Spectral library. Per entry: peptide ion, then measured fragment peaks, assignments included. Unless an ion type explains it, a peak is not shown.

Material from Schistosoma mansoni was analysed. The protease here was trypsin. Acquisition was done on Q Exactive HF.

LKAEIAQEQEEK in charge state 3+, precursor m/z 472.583
[
101.07 <36.8> [imm Q]
102.06 <18.0> [imm E]
129.10 <100.0> [y1-H2O]
130.09 <28.6> [y1-NH3]
147.11 <48.0> [y1]
242.19 <8.8> [b2]
258.14 <23.5> [y2-H2O]
276.16 <6.1> [y2]
313.22 <12.6> [b3]
314.17 <16.8> [internal AEI]
369.14 <18.3> [internal EQE-H2O]
387.15 <6.8> [internal EQE]
387.19 <26.9> [y3-H2O]
424.26 <6.0> [b4-H2O]
442.27 <26.0> [b4]
515.24 <6.8> [y4-H2O]
516.23 <22.8> [y4-NH3]
527.36 <5.1> [a5]
533.26 <22.9> [y4]
555.35 <25.7> [b5]
644.29 <14.1> [y5-H2O]
662.30 <54.0> [y5]
772.35 <9.5> [y6-H2O]
773.33 <47.9> [y6-NH3]
790.36 <9.7> [y6]
861.40 <19.1> [y7]
]
Match confidence: 99%

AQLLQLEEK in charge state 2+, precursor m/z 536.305
[
84.04 <10.2> [imm E-H2O]
84.08 <15.2> [imm K-NH3]
86.10 <100.0> [imm L/I]
101.07 <6.1> [imm Q]
102.05 <4.9> [imm E]
129.10 <18.1> [y1-H2O]
130.09 <4.5> [y1-NH3]
147.11 <10.8> [y1]
183.08 <16.4> [b2-NH3]
200.10 <30.6> [b2]
258.14 <6.0> [y2-H2O]
276.15 <6.9> [y2]
313.19 <6.4> [b3]
355.23 <10.3> [internal QLL]
387.19 <9.1> [y3-H2O]
405.20 <3.6> [y3]
518.28 <12.1> [y4]
629.32 <9.1> [y5-NH3]
646.34 <8.3> [y5]
759.43 <19.9> [y6]
872.51 <31.5> [y7]
]
Match confidence: 99%